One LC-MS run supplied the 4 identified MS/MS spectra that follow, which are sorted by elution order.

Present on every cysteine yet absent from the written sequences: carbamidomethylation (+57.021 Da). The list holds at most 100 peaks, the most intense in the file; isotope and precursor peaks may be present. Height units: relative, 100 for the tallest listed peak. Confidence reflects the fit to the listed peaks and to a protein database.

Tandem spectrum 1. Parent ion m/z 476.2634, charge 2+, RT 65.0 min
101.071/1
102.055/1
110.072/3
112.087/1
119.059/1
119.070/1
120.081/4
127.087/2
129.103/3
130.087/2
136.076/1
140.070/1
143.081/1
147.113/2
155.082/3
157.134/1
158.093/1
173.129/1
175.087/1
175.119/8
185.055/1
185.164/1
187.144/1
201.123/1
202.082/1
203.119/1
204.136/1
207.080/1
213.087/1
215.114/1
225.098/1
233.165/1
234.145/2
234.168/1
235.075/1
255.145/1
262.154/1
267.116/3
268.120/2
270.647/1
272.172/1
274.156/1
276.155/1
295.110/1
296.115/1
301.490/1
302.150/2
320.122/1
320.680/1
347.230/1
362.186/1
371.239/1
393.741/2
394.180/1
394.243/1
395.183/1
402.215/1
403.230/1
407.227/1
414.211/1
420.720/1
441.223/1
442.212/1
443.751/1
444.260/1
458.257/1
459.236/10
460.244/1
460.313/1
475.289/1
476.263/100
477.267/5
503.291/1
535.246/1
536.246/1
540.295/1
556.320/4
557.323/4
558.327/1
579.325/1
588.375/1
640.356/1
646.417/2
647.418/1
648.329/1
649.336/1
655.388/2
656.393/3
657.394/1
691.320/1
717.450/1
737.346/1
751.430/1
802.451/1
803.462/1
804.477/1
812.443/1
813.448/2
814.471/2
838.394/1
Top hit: M(+15.99)SASVLLSK
Match confidence: firm
Explained peaks:
147.11 → y1
234.15 → y2
347.23 → y3
460.31 → y4
646.42 → y6
717.45 → y7
804.48 → y8
235.08 → b2
129.10 → y1-H2O
130.09 → y1-NH3
393.74 → y8-H2O 2+
207.08 → a2
476.26 → parent 2+
394.24 → y8-H2O 2+ 13C
647.42 → y6 13C

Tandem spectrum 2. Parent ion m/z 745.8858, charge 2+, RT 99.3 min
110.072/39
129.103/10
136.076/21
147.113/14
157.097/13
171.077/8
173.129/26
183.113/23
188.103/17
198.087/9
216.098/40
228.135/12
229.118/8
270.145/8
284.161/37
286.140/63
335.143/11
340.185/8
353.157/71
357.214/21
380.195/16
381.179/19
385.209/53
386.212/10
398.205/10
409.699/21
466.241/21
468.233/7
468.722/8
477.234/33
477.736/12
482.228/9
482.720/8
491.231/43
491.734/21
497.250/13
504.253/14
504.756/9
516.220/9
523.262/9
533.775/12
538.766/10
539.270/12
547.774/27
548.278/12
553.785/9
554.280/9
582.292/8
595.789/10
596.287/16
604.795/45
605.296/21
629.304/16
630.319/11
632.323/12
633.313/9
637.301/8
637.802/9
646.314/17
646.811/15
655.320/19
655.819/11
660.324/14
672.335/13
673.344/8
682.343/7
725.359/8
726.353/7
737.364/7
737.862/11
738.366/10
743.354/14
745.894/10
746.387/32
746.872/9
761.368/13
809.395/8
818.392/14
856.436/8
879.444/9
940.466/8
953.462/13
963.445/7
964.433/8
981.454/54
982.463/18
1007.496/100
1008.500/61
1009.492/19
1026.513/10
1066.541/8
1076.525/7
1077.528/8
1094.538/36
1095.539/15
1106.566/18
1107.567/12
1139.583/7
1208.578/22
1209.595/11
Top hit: VGEVVPTHGFSSFK
Match confidence: firm
Explained peaks:
147.11 → y1
672.34 → y6
809.40 → y7
1007.50 → y9
504.25 → y9 2+
1106.57 → y10
553.79 → y10 2+
157.10 → b2
286.14 → b3
385.21 → b4
129.10 → a2
357.21 → a4
110.07 → Imm-H
386.21 → b4 13C
504.76 → y9 2+ 13C
673.34 → y6 13C
1008.50 → y9 13C
1107.57 → y10 13C

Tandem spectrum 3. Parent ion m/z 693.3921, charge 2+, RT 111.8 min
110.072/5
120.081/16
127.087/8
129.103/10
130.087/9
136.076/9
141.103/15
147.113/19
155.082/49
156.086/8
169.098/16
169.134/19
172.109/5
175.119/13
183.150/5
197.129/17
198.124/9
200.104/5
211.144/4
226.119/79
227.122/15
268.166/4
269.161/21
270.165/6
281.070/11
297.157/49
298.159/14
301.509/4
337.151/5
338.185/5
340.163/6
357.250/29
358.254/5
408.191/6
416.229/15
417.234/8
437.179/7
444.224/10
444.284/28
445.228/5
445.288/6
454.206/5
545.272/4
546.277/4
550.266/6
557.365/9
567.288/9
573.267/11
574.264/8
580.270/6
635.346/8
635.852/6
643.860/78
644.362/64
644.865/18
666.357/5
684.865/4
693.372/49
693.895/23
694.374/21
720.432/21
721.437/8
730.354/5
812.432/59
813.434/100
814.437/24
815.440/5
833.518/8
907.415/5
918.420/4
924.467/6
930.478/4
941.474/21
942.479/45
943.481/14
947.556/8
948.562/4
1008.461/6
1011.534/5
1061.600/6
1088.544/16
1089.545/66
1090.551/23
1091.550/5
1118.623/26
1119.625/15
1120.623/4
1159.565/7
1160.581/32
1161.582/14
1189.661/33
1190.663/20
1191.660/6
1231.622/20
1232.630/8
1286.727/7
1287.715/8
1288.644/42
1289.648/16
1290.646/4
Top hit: VPAGNNIYISPLK
Match confidence: firm
Explained peaks:
147.11 → y1
357.25 → y3
444.28 → y4
557.37 → y5
720.43 → y6
833.52 → y7
947.56 → y8
1061.60 → y9
1118.62 → y10
1189.66 → y11
1286.73 → y12
643.86 → y12 2+
197.13 → b2
268.17 → b3
666.36 → b7
129.10 → y1-H2O
130.09 → y1-NH3
635.35 → y12-NH3 2+
1011.53 → b10-H2O
169.13 → a2
226.12 → internal PAG
340.16 → internal PAGN
454.21 → internal PAGNN
567.29 → internal PAGNNI
136.08 → Imm-Y
227.12 → internal PAG 13C
358.25 → y3 13C
445.29 → y4 13C
635.85 → y12-NH3 2+ 13C
644.36 → y12 2+ 13C
644.87 → y12 2+ 13C2
721.44 → y6 13C
948.56 → y8 13C
1119.63 → y10 13C
1120.62 → y10 13C2
1190.66 → y11 13C
1191.66 → y11 13C2

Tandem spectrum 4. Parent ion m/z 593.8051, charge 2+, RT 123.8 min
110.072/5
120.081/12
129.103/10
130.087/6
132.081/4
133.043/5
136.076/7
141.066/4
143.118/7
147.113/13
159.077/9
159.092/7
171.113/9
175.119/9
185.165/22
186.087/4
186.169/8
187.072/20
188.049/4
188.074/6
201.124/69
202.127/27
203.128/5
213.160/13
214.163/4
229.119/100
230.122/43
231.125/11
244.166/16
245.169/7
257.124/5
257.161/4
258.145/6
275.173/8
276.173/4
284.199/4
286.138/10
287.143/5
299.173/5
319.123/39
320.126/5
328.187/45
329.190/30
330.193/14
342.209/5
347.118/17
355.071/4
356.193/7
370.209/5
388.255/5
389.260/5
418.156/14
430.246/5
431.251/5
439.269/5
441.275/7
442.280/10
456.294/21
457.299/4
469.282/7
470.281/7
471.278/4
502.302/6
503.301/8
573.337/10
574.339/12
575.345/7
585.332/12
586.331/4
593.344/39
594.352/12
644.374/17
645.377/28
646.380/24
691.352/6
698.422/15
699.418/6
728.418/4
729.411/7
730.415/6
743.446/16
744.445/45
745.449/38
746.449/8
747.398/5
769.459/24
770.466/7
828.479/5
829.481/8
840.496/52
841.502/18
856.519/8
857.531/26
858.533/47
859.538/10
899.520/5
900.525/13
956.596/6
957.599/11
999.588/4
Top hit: CWAALEPALR
Match confidence: firm
Explained peaks:
175.12 → y1
456.29 → y4
585.33 → y5
698.42 → y6
769.46 → y7
840.50 → y8
347.12 → b2
418.16 → b3
439.27 → y4-NH3
133.04 → a1
319.12 → a2
159.09 → Imm-W
320.13 → a2 13C
457.30 → y4 13C
586.33 → y5 13C
770.47 → y7 13C
841.50 → y8 13C
Another precursor seems to contribute: DLVIVAANLQK, 2+, precursor 592.36. Ions: y1 147.11, b2 229.12, y2 275.17, b3 328.19, y3 388.26, b4 441.28, y4 502.30, y5 573.34, y6 644.37, y7 743.45

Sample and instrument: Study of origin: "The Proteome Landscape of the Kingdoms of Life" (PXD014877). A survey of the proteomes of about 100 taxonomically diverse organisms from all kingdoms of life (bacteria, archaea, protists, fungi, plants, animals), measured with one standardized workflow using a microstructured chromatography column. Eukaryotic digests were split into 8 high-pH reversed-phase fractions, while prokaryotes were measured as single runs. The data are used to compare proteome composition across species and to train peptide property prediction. Sample details: organism: Gallus gallus; fraction: high-pH fraction 7. Proteins were cut into peptides with trypsin. Tandem mass spectra were obtained on Q Exactive by means of HCD fragmentation.